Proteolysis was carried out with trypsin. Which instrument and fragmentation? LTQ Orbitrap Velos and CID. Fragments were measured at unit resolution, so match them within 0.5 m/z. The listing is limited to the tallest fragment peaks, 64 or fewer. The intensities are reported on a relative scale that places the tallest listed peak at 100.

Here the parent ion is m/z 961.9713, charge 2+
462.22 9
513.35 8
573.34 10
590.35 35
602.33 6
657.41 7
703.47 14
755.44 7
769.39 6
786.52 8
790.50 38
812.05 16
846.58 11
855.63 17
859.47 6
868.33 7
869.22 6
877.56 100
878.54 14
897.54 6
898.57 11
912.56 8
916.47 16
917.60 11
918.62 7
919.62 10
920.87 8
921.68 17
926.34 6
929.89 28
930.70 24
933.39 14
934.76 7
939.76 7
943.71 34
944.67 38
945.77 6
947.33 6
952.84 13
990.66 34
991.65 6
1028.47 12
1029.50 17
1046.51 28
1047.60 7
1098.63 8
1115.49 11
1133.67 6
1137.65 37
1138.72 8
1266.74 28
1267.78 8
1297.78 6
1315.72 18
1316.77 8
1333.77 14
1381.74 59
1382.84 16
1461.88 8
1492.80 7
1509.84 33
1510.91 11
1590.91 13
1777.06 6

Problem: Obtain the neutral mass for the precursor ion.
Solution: It is 1921.928 Da, since (m/z − 1.00728) × 2 gives that value.

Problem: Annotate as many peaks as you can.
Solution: 462.22 y4; 590.35 y5 +Q; 703.47 y6 +I; 790.50 y7 +S; 877.56 y8 +S; 990.66 y9 +I; 1137.65 y10 +M(ox); 1266.74 y11 +E; 1381.74 y12 +D; 1509.84 y13 +Q; 755.44 y13^2; 812.05 y14^2 +L; 855.63 y15^2 +S; 912.56 y16^2 +N; 657.41 b6; 786.52 b7 +E; 933.39 b8 +M(ox); 1046.51 b9 +I; 1133.67 b10 +S; 1333.77 b12 +SI; 1461.88 b13 +Q; 1590.91 b14 +E; 1777.06 b16 +SV; 573.34 y5-NH3; 859.47 y8-H2O; 1492.80 y13-NH3; 846.58 y15-H2O^2; 769.39 b7-NH3; 916.47 b8-NH3; 1028.47 b9-H2O; 1029.50 b9-NH3; 1115.49 b10-H2O; 1315.72 b12-H2O; 952.84 precursor-H2O^2; 878.54 y8 isotope; 917.60 b8-NH3 isotope; 991.65 y9 isotope; 1047.60 b9 isotope; 1138.72 y10 isotope; 1267.78 y11 isotope; 1382.84 y12 isotope; 1510.91 y13 isotope

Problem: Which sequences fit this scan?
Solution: VNSLQDEM(ox)ISSIQESVK (very high)